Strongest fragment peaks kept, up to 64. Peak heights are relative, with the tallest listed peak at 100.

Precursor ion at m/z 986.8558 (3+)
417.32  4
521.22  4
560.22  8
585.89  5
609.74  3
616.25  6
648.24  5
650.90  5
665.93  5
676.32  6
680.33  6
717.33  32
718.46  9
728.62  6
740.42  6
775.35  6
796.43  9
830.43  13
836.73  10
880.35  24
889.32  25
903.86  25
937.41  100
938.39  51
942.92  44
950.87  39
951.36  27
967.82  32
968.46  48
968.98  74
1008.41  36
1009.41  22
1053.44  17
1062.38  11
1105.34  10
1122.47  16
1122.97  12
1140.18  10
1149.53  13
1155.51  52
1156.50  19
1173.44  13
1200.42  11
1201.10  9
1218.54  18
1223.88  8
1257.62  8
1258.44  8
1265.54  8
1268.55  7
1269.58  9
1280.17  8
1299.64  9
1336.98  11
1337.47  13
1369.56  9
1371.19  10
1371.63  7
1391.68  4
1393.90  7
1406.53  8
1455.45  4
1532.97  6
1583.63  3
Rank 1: AFLLDPAVLILDEATSALDSQSEEIVAK
Estimated confidence: 0.90
Mods: none; Theoretical neutral mass: 2957.5485 Da; Share of listed intensity explained: 12%; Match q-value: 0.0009; From protein: ATP-dependent permease MDL1, mitochondrial (MDL1, P33310); Protein positions: 587-614; Taxon: Saccharomyces cerevisiae; Residues whose order the peaks leave open: A1-L4, P6-I10, L11-A17, D19-Q21, S22-E23, I25-A27
Annotation:
- y11, 1218.54
- b10, 1053.44
- y16-H2O^2, 830.43
- y10, 1105.34
- b26^2 or y26^2, 1371.19
- b23^2, 1201.10
- b24^2, 1265.54
- b27^2, 1406.53
- b5, 560.22
- y24^2, 1257.62
- y7, 775.35
- a4, 417.32
- y11^2, 609.74

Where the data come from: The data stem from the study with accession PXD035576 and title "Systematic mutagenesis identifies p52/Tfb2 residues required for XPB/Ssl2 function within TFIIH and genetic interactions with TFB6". In terms of species, the sample is from Saccharomyces cerevisiae. Sample details: material: Rad3-protein A immunoprecipitate (TFIIH) from whole-cell extract; medium: CSM minus leucine; extract: IgG pull-down, TEV elution, trypsin digest. Digestion was done with trypsin. Measurements were performed with Orbitrap Eclipse as the instrument. Fragment masses are of low resolution, good to about 0.5 m/z.